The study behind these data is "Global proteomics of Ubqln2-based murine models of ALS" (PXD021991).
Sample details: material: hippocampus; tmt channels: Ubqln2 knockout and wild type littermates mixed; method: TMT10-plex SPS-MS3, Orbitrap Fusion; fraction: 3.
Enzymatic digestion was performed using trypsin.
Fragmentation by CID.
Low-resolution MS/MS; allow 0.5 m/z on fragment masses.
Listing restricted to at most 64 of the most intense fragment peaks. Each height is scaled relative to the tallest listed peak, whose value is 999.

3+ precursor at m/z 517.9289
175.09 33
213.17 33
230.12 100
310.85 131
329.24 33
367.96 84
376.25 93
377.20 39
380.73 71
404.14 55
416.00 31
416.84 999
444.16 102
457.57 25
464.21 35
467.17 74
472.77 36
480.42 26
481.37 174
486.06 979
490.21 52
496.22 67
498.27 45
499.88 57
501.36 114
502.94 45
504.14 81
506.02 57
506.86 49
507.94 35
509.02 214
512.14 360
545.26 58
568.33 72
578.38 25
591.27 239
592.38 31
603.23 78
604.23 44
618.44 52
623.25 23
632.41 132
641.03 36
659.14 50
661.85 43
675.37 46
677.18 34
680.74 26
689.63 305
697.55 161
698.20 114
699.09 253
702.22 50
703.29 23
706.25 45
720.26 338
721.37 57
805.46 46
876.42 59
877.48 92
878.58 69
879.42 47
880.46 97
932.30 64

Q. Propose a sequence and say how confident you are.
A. [TMT6plex]-FSRPDESSQNR, probability 99%

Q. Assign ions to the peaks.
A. 175.09 (y1); 504.14 (y4); 591.27 (y5); 720.26 (y6); 932.30 (y8); 464.21 (b2); 310.85 (b3²⁺); 416.84 (b5²⁺); 481.37 (b6²⁺); 568.33 (b8²⁺); 632.41 (b9²⁺); 689.63 (b10²⁺); 603.23 (b3-NH3); 512.14 (precursor-H2O³⁺); 721.37 (y6 iso1)

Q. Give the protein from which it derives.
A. Sacsin (Sacs, Q9JLC8, Mus musculus), residues 4247 to 4257.